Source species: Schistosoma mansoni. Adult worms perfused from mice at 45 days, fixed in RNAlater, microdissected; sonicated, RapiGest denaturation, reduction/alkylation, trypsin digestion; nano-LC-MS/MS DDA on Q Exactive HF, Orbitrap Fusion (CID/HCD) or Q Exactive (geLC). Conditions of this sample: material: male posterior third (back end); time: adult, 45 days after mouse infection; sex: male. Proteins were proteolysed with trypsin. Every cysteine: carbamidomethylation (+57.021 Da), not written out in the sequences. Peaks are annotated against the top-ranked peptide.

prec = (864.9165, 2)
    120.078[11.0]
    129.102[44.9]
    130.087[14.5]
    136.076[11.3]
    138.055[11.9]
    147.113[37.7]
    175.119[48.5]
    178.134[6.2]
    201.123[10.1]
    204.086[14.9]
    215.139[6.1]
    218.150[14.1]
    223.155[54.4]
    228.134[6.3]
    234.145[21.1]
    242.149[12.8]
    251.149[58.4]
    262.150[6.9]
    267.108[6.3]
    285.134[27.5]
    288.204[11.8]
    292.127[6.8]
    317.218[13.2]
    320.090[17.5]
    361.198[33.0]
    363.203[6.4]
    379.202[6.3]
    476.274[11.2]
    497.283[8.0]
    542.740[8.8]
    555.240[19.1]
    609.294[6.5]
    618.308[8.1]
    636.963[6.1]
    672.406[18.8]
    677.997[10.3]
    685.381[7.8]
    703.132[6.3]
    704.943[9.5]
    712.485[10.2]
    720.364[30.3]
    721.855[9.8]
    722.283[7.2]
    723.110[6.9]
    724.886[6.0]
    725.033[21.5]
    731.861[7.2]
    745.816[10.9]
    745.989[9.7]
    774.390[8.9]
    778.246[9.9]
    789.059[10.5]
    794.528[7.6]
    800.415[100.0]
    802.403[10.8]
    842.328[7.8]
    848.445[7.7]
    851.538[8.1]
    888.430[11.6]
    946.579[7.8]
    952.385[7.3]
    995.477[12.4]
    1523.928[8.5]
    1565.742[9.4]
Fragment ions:
y1: 147.113
y2: 218.150
b2: 251.149
b5: 609.294
b9 2+: 542.740
y1-H2O: 129.102
y1-NH3: 130.087
y2-NH3: 201.123
y7-H2O: 774.390
y8-H2O: 888.430
b3-H2O: 361.198
a2: 223.155
Match: HLQETVDNM[+15.9949]NAEIAK
Confidence: 0.90
Also possible: none
Mods: oxidation on M9
Precursor error: +2.1 ppm
Explained intensity: 31%
From protein: Kinesin heavy chain (A0A3Q0KBF8)
Protein positions: 687-701
Organism: Schistosoma mansoni
Order taken from the database: H1-L2, Q3-T5, V6-M9, N10-I13